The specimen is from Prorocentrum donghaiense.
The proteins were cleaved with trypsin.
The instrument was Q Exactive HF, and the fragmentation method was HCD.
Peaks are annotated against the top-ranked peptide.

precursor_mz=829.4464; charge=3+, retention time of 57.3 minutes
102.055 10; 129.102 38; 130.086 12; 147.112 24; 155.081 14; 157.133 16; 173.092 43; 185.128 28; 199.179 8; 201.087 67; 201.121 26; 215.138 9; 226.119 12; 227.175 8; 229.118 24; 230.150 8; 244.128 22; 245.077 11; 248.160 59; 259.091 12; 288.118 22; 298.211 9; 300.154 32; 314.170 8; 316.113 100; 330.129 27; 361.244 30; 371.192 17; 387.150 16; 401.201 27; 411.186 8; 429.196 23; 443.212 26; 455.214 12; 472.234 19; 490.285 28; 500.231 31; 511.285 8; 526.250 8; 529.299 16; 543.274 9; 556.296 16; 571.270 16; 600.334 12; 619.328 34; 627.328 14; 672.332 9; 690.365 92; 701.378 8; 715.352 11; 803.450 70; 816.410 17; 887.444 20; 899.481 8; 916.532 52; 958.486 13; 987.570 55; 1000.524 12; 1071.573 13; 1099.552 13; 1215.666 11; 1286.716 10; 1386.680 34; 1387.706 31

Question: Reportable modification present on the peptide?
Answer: No, none.

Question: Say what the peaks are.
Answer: {"147.112": "y_1 +K", "248.160": "y_2 +T", "361.244": "y_3 +I", "490.285": "y_4 +E", "619.328": "y_5 +E", "690.365": "y_6 +A", "803.450": "y_7 +L", "916.532": "y_8 +L", "987.570": "y_9 +A", "1286.716": "y_12 +ADI", "201.087": "b_2 +AE", "316.113": "b_3 +D", "429.196": "b_4 +L", "500.231": "b_5 +A", "571.270": "b_6 +A", "1099.552": "b_11", "1386.680": "b_14 +TAD", "129.102": "y_1-18", "130.086": "y_1-17", "230.150": "y_2-18", "411.186": "b_4-18", "173.092": "a_2", "288.118": "a_3", "401.201": "a_4", "543.274": "a_6", "157.133": "internal LA-28", "185.128": "internal LA", "199.179": "internal LL-28", "201.121": "internal DL-28", "215.138": "internal LT", "227.175": "internal LL", "229.118": "internal DL", "244.128": "internal DK", "245.077": "internal ED", "259.091": "internal EE", "298.211": "internal IAL", "300.154": "internal DLA", "314.170": "internal LAE", "330.129": "internal AEE", "371.192": "internal DLAA", "443.212": "internal LAEE", "102.055": "E immonium"}

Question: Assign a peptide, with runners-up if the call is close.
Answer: AEDLAATADKLTADIALLAEEITK
Confidence: 0.99

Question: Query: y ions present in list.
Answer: y1, y2, y3, y4, y5, y6, y7, y8, y9 and y12.

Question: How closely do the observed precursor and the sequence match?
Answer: Computed m/z 829.4460, giving +0.4 ppm error.

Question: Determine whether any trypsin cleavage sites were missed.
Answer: Missed after K10; count 1.

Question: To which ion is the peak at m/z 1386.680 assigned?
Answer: The identity of the m/z 1386.680 peak is b_14: the first 14 residues (AEDLAATADKLTAD), charge 1+.